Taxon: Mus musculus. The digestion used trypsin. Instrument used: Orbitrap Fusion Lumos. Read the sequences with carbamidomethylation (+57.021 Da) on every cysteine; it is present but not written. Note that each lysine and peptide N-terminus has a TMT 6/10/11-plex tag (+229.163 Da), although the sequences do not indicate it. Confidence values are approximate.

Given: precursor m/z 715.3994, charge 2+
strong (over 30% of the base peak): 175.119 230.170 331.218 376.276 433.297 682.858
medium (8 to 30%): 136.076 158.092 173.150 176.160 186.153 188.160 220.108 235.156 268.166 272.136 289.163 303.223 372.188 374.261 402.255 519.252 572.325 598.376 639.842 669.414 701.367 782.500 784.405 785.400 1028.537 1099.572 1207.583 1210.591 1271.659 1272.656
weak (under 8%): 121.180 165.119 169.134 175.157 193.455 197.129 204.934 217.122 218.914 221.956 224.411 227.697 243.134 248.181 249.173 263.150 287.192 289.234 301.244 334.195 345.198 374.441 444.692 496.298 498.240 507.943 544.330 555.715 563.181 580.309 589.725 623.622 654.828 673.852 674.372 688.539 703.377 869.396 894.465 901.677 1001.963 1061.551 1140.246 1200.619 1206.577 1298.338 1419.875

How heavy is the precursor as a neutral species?
1428.784 Da, calculated as (m/z − 1.00728) × 2.

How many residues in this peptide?
Its length is 11 residues.

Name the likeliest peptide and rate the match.
TAPVALETENR (0.99)

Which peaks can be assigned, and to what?
158.092  y1-NH3
175.119  y1
230.170  tag ion
268.166  APV internal
272.136  y2-NH3
289.163  y2
303.223  a1
331.218  b1
372.188  y6-H2O++
374.261  a2
402.255  b2
519.252  y4
598.376  b4
669.414  b5
782.500  b6
1028.537  y9
1099.572  y10